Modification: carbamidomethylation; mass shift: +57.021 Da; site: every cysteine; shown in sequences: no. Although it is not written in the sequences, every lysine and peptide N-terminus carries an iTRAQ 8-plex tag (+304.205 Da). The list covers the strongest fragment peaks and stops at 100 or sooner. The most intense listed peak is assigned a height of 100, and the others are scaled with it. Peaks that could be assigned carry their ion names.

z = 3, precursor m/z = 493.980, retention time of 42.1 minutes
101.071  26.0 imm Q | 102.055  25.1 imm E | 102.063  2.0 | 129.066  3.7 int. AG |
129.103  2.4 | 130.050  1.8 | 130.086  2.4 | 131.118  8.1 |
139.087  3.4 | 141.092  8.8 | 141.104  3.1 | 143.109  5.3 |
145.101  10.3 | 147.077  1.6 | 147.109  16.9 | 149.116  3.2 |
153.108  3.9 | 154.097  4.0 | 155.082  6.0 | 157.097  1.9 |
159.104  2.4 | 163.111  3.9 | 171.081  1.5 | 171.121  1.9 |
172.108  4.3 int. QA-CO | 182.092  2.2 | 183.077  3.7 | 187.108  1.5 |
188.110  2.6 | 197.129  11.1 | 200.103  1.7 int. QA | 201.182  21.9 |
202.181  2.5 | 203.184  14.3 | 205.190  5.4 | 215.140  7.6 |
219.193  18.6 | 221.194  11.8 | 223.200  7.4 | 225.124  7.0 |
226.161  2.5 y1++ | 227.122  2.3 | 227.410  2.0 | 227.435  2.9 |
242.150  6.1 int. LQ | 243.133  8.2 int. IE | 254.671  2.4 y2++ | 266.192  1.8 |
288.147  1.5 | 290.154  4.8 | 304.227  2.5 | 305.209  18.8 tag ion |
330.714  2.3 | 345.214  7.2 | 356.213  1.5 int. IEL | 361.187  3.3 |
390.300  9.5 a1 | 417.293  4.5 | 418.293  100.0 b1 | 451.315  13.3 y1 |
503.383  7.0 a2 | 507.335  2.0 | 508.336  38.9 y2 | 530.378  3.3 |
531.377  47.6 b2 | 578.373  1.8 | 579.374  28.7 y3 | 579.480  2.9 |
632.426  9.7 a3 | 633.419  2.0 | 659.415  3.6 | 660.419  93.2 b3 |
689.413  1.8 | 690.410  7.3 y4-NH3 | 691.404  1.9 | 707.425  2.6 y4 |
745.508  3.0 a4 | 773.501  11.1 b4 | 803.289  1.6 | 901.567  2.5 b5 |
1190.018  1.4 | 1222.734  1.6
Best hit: LIELQAGK (very strong, 99%)
Mods: only the fixed ones | Elemental formula: C53[13C]14H118N16[15N]2O18 | Cleavages seen: 7 of 7 | Residues the ladder does not order: none

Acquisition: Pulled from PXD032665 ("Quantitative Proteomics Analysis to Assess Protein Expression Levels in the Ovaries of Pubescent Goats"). The analysed material came from Capra hircus. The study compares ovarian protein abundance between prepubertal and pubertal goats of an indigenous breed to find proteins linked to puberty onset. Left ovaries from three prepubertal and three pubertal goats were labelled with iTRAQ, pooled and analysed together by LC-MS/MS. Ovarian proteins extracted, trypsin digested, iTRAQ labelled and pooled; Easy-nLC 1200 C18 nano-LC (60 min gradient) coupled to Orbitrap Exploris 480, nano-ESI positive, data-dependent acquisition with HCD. Recorded for this sample: strain: Anhui white goat; material: ovary; itraq mix: prepubertal and pubertal ovaries. Digestion enzyme: trypsin.